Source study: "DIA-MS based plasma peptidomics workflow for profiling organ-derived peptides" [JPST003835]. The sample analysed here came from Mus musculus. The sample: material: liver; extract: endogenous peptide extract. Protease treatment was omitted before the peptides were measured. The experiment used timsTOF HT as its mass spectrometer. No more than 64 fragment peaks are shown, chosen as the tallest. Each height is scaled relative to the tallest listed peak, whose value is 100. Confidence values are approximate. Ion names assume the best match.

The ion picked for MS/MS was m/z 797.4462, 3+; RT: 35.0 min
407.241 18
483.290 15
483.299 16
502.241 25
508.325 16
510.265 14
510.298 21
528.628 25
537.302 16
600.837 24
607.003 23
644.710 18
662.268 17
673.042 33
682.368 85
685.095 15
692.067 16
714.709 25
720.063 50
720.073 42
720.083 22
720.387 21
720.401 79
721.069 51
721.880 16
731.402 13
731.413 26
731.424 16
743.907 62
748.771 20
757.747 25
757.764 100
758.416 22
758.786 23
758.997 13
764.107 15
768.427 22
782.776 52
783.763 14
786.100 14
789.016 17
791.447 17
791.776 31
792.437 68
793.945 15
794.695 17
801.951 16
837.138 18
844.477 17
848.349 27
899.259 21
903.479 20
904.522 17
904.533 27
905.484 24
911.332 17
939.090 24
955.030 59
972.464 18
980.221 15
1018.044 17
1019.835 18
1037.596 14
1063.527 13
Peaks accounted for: 483.290 y(4); 904.522 y(8); 844.477 y(15)++; 731.413 y(19)+++; 743.907 b(13)++; 792.437 b(14)++ +P; 791.447 p-H2O+++; 791.776 p-NH3+++
Peptide: TPKTQFSGLRQELPPQVHLLT (toss-up, 60%); none of these (toss-up, 40%)
Measured neutral mass: 2389.317 Da